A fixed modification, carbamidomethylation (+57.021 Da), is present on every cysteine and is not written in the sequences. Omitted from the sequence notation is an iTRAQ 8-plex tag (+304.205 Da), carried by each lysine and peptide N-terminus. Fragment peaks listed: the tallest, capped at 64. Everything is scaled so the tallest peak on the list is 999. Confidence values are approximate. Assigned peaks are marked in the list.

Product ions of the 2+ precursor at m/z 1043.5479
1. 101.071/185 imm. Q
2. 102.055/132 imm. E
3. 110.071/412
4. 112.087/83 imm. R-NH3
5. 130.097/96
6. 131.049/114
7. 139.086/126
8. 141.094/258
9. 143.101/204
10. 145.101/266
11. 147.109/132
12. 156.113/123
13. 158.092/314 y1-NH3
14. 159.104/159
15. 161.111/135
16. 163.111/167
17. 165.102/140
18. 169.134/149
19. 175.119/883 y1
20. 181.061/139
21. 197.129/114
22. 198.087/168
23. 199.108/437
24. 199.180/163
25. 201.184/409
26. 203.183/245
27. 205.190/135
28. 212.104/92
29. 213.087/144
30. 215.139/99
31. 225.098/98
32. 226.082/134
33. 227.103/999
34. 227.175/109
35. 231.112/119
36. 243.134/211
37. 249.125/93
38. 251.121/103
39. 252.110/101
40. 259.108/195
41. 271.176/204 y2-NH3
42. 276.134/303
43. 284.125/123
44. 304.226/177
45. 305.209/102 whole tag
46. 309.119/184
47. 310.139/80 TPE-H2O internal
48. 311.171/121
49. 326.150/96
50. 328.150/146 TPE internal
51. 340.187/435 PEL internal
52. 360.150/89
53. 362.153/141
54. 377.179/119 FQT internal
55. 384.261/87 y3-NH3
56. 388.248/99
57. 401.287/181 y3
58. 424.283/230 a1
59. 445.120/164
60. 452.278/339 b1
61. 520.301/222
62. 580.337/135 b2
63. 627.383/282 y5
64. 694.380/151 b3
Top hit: FQNM[Oxidation]LEFQTPELLR
Conf.: fairly high, 90%
Close rivals: none
Calculated mass: 2085.0872 Da
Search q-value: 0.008
Source protein: 3'-5' RNA helicase YTHDC2 (Ythdc2, A0A8I5ZKH1)
Measured neutral mass: 2085.081 Da
Residues the ladder does not order: M4-T9, P10-E11

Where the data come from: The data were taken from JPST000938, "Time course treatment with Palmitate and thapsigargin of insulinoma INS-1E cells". Species: Rattus rattus. Conditions of this sample: material: INS-1E insulinoma cells; strain: INS-1E. Enzyme: trypsin. MS/MS on LTQ Orbitrap Velos, fragmentation by HCD.